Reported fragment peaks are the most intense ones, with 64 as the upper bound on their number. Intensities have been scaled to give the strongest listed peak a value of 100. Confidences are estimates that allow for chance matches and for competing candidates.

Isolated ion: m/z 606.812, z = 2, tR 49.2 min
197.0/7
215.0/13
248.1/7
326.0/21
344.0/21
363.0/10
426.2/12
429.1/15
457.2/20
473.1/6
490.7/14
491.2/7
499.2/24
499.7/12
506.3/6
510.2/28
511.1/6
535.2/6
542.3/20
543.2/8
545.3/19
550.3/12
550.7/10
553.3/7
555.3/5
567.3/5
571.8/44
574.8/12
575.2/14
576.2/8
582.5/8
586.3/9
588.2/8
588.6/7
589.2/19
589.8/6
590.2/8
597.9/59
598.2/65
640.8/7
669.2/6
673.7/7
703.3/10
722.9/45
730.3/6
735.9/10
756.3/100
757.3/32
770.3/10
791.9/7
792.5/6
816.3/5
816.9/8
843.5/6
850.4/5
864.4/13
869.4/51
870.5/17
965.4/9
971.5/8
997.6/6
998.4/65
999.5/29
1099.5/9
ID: ITEIFVM[+15.9949]DTK
Conf.: 99%
Share of listed intensity explained: 53% | Bond coverage: 7 of 9 | Order taken from the database: F5-V6, T9-K10
Marked peaks: 197.0 b2-H2O | 215.0 b2 | 248.1 y2 | 326.0 b3-H2O | 344.0 b3 | 363.0 y3 | 429.1 a4 | 457.2 b4 | 499.7 y8^2 | 510.2 y4 | 511.1 y4 M+1 | 550.3 y9^2 | 586.3 b5-H2O | 597.9 p-H2O^2 | 703.3 b6 | 756.3 y6 | 757.3 y6 M+1 | 850.4 b7 | 869.4 y7 | 870.5 y7 M+1 | 965.4 b8 | 998.4 y8 | 999.5 y8 M+1 | 1099.5 y9

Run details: Taxonomy: Rhizobium cf. leguminosarum. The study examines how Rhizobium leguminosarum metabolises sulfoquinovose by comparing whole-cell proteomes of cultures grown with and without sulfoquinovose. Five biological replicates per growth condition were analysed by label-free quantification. Experimental condition: material: whole cell lysate; treatment: sulfoquinovose. Enzyme used for proteolysis: trypsin. How were the spectra acquired? On LTQ Orbitrap Elite, using CID. Expect fragment mass errors of up to 0.5 m/z.